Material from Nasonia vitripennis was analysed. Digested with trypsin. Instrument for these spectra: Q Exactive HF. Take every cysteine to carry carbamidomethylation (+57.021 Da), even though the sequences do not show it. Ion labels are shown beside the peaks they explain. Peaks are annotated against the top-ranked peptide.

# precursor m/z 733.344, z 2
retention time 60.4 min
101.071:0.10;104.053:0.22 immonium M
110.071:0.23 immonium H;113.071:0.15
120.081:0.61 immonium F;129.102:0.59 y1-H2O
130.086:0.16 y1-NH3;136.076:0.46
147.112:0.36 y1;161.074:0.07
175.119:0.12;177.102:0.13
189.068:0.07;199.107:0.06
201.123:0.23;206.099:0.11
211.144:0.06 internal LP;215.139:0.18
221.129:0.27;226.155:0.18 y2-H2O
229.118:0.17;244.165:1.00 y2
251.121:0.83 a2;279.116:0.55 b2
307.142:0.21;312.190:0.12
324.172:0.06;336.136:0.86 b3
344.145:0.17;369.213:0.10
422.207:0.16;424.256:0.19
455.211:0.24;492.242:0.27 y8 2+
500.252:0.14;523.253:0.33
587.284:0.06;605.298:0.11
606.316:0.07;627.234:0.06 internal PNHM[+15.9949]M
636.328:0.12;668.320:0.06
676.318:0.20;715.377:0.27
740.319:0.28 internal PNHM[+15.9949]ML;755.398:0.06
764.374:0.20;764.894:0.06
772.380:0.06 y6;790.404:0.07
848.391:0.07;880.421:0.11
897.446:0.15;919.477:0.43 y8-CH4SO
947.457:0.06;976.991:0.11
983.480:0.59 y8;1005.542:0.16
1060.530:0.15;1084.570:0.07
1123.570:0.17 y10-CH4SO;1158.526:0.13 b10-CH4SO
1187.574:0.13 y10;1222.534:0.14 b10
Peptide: MFGFPNHM[+15.9949]MLPK
Estimated confidence: tentative
Lower-ranked matches: MFGFPNHMM[+15.9949]LPK [tentative]
Same sequence; the site is what is uncertain.